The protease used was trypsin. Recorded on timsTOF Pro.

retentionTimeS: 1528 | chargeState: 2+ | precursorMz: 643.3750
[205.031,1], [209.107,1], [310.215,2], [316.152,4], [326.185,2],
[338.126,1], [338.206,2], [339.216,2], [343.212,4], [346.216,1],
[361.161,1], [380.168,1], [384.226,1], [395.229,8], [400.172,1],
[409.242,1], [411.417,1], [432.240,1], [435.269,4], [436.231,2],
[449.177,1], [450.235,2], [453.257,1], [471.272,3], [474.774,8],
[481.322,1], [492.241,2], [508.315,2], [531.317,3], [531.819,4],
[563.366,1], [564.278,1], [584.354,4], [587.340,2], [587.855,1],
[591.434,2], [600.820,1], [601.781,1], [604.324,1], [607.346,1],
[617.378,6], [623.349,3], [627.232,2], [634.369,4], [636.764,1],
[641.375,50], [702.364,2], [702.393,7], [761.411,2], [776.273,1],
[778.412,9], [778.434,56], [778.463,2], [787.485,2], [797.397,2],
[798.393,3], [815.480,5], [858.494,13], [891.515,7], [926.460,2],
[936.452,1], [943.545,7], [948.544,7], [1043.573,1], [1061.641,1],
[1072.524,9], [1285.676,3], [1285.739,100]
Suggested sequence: (pyro)-QILGIHGLQPAR
Match probability: 99%
Backbone bonds with an ion: 9 of 11
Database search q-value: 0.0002
Stretches of unproven order: P10-R12
Fragment annotation: 310.215 [a3]; 326.185 [y3-NH3]; 338.206 [b3]; 343.212 [y3]; 395.229 [b4]; 436.231 [int HGLQ]; 453.257 [y4-H2O]; 471.272 [y4]; 474.774 [y9 2+]; 508.315 [b5]; 531.317 [y10 2+]; 531.819 [y10 2+ isotope]; 584.354 [y5]; 587.855 [y11 2+]; 634.369 [prec-H2O 2+]; 641.375 [y6]; 702.393 [b7]; 761.411 [y7-NH3]; 778.434 [y7]; 787.485 [a8]; 815.480 [b8]; 891.515 [y8]; 943.545 [b9]; 948.544 [y9]; 1061.641 [y10]; 1285.739 [prec]